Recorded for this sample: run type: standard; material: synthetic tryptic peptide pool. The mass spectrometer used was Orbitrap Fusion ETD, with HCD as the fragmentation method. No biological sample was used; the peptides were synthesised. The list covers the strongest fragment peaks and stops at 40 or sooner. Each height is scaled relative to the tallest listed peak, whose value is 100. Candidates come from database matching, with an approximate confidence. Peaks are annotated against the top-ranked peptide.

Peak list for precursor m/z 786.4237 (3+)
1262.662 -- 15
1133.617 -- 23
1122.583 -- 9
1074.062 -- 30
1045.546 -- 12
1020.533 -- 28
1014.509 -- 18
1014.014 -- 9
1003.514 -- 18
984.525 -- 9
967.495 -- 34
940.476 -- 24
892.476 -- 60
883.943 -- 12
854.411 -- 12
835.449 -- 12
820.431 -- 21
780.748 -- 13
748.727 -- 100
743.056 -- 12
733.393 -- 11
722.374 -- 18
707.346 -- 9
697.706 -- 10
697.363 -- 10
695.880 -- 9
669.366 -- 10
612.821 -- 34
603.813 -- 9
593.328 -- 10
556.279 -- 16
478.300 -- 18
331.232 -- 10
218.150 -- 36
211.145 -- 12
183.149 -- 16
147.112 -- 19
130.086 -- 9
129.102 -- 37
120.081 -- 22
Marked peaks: 147.112 -> y1+; 218.150 -> y2+; 331.232 -> y3+; 478.300 -> y4+; 593.328 -> y5+; 722.374 -> y6+; 835.449 -> y7+; 892.476 -> y8+; 1020.533 -> y9+; 1133.617 -> y10+; 1262.662 -> y11+; 695.880 -> y12++; 1045.546 -> y18++; 697.363 -> y18+++; 1074.062 -> y19++; 1122.583 -> y20++; 748.727 -> y20+++; 211.145 -> b2+; 820.431 -> b8+; 967.495 -> b9+; 612.821 -> b11++; 669.366 -> b12++; 733.393 -> b13++; 940.476 -> b17++; 1014.014 -> b18++; 129.102 -> y1-H2O+; 130.086 -> y1-NH3+; 1003.514 -> y9-NH3+; 603.813 -> b11-H2O++; 183.149 -> a2+; 780.748 -> p-NH3+++; 120.081 -> imm F; 697.706 -> y18+++ iso1; 1014.509 -> b18++ iso1
Best hit: LPGPQQQAFKELQGLEDFIAK (prob. 0.99)
Molecular formula: C108H169N27O32
Matched intensity: 91%
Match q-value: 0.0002
Measured neutral mass: 2356.249 Da
Termini: one end was not made by the enzyme
Order not shown by the fragments: P4-A8